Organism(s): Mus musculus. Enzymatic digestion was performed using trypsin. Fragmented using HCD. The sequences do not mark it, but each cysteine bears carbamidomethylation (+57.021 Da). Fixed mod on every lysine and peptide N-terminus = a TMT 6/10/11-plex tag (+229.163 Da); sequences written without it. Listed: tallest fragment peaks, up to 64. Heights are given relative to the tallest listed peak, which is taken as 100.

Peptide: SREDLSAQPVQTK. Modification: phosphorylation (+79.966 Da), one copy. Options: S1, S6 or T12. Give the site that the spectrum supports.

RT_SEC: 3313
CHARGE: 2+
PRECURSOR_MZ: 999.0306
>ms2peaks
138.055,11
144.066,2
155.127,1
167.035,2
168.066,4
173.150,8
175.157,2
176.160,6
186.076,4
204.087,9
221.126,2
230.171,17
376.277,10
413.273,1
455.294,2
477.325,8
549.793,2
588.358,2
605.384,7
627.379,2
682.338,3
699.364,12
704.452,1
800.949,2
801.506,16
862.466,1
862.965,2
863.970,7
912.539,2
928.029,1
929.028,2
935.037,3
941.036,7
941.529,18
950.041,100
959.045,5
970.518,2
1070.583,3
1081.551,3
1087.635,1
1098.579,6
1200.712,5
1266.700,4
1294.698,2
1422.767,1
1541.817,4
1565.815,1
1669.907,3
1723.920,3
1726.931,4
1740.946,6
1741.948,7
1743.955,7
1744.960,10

There is a fit between y12++ at 800.949, y8 at 1087.635 and y9 at 1200.712 and S1, and none between y12++ at 800.949, y8 at 1087.635 and y9 at 1200.712 and S6. The ions y2 at 477.325, y3 at 605.384 and y5 at 801.506 fit S1 and not T12. Site = S1; peptide = S(ph)REDLSAQPVQTK.

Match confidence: 0.99
Assignments:
| m/z | ion |
|---|---|
| 376.277 | y1 +K |
| 477.325 | y2 +T |
| 605.384 | y3 +Q |
| 704.452 | y4 +V |
| 801.506 | y5 +P |
| 1087.635 | y8 +SAQ |
| 1200.712 | y9 +L |
| 800.949 | y12++ +RED |
| 588.358 | y3-NH3 |
| 912.539 | y6-NH3 |
| 455.294 | b2-H3PO4 |
| 699.364 | b4-H3PO4 |
| 970.518 | b7-H3PO4 |
| 1098.579 | b8-H3PO4 |
| 549.793 | b8-H3PO4++ |
| 1294.698 | b10-H3PO4 |
| 1422.767 | b11-H3PO4 |
| 950.041 | p-H3PO4++ |
| 230.171 | whole tag |